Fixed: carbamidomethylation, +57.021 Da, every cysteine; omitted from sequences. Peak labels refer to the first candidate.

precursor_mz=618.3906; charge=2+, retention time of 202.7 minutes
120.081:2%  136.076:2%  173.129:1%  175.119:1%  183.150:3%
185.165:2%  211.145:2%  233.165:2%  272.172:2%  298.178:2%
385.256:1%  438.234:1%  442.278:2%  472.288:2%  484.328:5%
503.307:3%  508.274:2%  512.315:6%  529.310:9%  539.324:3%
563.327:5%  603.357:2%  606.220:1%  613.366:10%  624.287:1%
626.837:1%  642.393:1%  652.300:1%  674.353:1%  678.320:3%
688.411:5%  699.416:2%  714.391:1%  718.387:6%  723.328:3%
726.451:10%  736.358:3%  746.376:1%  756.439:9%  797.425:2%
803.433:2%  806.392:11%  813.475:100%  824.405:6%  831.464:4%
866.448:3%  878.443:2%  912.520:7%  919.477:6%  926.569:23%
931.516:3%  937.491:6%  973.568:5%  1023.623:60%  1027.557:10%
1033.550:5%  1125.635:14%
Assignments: 175.12 is y1 +R, 272.17 is y2 +P, 385.26 is y3 +L, 484.33 is y4 +V, 613.37 is y5 +E, 726.45 is y6 +L, 926.57 is y8 +LS, 1023.62 is y9 +P, 512.32 is y9++, 503.31 is y9-H2O++, 185.17 is a2, 183.15 is internal IP-CO, 211.15 is internal IP, 298.18 is internal PLS
Shortlist: {"VIPLSLEVLPR": "99%"}
Mods: none
Error: +1.4 ppm
Matched intensity: 34%
Bonds covered: 8 of 10
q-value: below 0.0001
Neutral mass: 1234.767 Da

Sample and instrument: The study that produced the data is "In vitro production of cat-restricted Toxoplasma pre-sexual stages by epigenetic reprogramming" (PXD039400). The study covers Homo sapiens and Toxoplasma gondii RH. Sample details: strain: RH AP2XII-1 mAID / AP2XI-2 mAID; material: infected human foreskin fibroblast cells; genotype: AP2XII-1 and AP2XI-2 conditional double knockdown (auxin-inducible degron); treatment: indole-3-acetic acid (AP2 depletion); time: 48 h; medium: DMEM with 10% fetal bovine serum. The protein sample was treated with trypsin for digestion. Measured on Q Exactive HF.